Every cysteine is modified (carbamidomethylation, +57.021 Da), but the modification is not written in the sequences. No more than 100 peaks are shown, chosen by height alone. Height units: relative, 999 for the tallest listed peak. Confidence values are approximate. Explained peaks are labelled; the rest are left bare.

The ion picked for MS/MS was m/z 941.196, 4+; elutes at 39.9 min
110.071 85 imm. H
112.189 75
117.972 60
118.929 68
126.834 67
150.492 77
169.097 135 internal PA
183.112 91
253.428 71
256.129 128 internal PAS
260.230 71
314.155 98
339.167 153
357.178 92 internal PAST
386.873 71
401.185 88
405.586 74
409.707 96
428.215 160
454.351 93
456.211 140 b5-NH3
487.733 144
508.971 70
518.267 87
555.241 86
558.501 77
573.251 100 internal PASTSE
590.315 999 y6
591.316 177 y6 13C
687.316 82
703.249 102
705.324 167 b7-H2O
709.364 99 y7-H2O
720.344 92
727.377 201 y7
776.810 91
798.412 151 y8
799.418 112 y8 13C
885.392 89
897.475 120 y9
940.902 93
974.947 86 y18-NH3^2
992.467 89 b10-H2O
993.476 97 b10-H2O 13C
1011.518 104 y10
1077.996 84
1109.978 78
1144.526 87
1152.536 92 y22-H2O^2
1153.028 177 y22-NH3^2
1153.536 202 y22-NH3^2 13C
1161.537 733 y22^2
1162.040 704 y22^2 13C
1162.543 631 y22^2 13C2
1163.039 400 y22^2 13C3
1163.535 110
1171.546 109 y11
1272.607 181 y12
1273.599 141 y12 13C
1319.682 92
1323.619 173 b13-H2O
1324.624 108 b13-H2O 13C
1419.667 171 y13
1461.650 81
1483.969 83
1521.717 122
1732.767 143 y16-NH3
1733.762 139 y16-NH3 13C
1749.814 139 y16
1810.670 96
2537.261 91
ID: QSSGLYSLSSMVTVPASTSETQTFTCNVAHPASSTK [0.90]
Theoretical neutral mass: 3760.7560 Da; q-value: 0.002; Precursor neutral mass: 3760.755 Da; Order taken from the database: Q1-V14, P15-E20, T21-T23, P31-K36

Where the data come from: Enzyme: trypsin. Mass spectrometer: Q Exactive.